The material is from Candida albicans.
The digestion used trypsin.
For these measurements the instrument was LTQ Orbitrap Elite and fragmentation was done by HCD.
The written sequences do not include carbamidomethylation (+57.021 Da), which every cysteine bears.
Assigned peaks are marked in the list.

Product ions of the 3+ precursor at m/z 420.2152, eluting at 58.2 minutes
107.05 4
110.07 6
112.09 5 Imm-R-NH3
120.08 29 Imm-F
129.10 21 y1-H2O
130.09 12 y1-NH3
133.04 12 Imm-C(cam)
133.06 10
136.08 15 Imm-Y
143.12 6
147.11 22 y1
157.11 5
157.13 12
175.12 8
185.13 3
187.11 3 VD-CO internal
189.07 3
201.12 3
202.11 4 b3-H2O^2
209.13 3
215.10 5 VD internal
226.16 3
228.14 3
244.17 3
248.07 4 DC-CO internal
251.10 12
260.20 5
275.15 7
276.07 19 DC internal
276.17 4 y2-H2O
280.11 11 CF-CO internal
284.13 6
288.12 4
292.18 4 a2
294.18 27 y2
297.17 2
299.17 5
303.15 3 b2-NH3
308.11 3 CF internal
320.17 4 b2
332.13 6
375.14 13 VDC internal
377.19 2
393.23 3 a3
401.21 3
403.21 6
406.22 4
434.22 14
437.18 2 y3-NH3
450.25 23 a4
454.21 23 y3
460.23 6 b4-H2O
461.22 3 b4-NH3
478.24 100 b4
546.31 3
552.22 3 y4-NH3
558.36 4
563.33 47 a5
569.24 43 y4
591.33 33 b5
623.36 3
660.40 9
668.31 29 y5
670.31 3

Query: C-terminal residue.
Lysine, K.

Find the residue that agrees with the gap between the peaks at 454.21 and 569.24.
With a residue mass of 115.03, aspartate (D) matches the gap of 115.03.

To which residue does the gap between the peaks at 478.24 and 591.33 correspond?
Observed 113.09, residue mass 113.08, matched to leucine or isoleucine (L/I).

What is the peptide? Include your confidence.
RYTGIVDCFK (98%)

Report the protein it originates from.
ADP/ATP translocase (PET9, Q5A516), residues 49 to 58.

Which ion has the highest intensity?
m/z 478.24 is labelled b4, which refers to the first 4 residues (RYTG), charge 1+.

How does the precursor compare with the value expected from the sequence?
The m/z calculates to 420.2131, so the error is +4.9 ppm.

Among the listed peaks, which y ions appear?
y1, y2, y3, y4 and y5.